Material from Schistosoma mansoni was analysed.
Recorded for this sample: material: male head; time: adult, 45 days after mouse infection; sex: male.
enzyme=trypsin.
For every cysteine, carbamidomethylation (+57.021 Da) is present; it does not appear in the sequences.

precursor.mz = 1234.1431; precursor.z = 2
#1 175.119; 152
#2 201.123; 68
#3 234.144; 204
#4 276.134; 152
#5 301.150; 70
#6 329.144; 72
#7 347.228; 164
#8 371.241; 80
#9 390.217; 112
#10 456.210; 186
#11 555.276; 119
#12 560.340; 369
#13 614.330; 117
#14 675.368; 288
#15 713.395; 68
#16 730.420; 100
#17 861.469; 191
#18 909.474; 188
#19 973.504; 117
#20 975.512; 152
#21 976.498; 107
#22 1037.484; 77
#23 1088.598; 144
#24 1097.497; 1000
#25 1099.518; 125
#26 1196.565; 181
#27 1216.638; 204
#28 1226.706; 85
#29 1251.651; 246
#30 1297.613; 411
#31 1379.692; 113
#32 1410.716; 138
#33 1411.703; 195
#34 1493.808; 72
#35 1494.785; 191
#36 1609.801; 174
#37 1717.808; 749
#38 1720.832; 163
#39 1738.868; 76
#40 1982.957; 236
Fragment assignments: 201.123 (int LS), 234.144 (y2), 276.134 (int FQ), 301.150 (int NSV), 329.144 (int VDGG), 347.228 (y3), 371.241 (b3-H2O), 560.340 (y6), 614.330 (b5-NH3), 675.368 (y7), 713.395 (b6-NH3), 730.420 (b6), 861.469 (y9), 973.504 (b8), 975.512 (y10), 1088.598 (y11), 1216.638 (b11), 1251.651 (y12), 1379.692 (b12), 1494.785 (y15), 1609.801 (y16), 1720.832 (y17-NH3)
ID: KIFQNVQDGSVYLNSVDGGVLSK
Reliability: 99%
Also possible: none
PTMs: none
Chemical formula: C109H175N29O36
Calculated mass: 2466.2755 Da
Mass error: -1.5 ppm
Intensity explained: 45%
Bond coverage: 11 of 22
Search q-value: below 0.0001
Organism: Schistosoma mansoni
Precursor neutral mass: 2466.272 Da
Stretches of unproven order: K1-V6, G9-V11, S15-V16, G18-V20, S22-K23